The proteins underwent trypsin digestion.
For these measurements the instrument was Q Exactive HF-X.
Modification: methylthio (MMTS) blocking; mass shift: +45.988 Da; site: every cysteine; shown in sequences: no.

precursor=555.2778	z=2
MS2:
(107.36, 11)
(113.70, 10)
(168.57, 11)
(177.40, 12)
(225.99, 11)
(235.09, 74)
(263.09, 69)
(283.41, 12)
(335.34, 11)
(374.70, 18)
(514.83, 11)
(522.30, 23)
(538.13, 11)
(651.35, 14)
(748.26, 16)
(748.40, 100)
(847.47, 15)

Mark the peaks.
y4 522.30; y5 +E 651.35; y6 +P 748.40; y6++ 374.70; y7 +V 847.47; b2 +CL 263.09; a2 235.09

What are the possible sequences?
CLVPEVTFR [99%]

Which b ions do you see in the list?
b2.

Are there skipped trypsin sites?
No missed sites.